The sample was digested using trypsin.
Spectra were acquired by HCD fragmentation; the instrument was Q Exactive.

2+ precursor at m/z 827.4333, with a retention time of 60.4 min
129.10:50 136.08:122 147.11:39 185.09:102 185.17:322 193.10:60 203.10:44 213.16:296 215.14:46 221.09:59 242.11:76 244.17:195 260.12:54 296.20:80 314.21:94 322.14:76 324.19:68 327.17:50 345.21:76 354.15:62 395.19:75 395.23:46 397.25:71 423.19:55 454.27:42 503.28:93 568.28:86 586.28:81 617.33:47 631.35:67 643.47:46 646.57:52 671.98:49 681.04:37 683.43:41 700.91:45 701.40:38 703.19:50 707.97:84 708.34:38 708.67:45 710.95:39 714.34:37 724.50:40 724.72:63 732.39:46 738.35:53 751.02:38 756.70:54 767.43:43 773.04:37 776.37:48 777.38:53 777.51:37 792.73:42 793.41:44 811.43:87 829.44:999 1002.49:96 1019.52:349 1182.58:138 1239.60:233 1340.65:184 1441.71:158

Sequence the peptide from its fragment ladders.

The uncharged mass of the precursor at m/z 827.4333 (2+) is 1652.852 Da.

Reading from the C-terminal end, the y series starts at water plus a proton (19.018):
y1 147.11: +128.09 = K
y2 244.17: +97.06 = P
y3 345.21: +101.04 = T
y5 503.28: +158.07 = maybe A + S, or G + T; order not shown
y6 631.35: +128.07 = Q
y7 732.39: +101.04 = T
y8 829.44: +97.05 = P
y9 1019.52: +190.08 = W(+3.99)
y10 1182.58: +163.06 = Y
y11 1239.60: +57.02 = G
y12 1340.65: +101.05 = T
y13 1441.71: +101.06 = T
MH+ - last y ion: 212.15 = maybe L/I + V; order not shown

b ions: N-terminus first, starting mass one proton (1.007):
b2 213.16: +212.15 = maybe L/I + V; order not shown
b3 314.21: +101.05 = T

The steps fix (212.15 Da)TTGYW[Trp->Kynurenin]PTQ(158.07 Da)TPK, where a mass stands for residues that they leave open.

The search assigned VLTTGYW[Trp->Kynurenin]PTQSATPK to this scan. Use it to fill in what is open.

212.15 = VL (calculated 212.152)
158.07 = SA (calculated 158.069)
Total: 1652.841 Da calculated, 1652.852 Da from the precursor.

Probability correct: 90%
Annotated peaks: y1-H2O at 129.10, Imm-Y at 136.08, y1 at 147.11, internal TT-H2O at 185.09, a2 at 185.17, internal GY-CO at 193.10, internal TT at 203.10, b2 at 213.16, internal LT at 215.14, internal GY at 221.09, internal TTG-H2O at 242.11, y2 at 244.17, internal TTG at 260.12, b3-H2O at 296.20, b3 at 314.21, internal TGY at 322.14, internal PTQ at 327.17, y3 at 345.21, internal YW[Trp->Kynurenin] at 354.15, b4-H2O at 397.25, internal TTGY at 423.19, b5-H2O at 454.27, y5 at 503.28, internal PTQSAT at 586.28, b6-H2O at 617.33, y6 at 631.35, y7 at 732.39, y8-H2O at 811.43, y8 at 829.44, y9-NH3 at 1002.49, y9 at 1019.52, y10 at 1182.58, y11 at 1239.60, y12 at 1340.65, y13 at 1441.71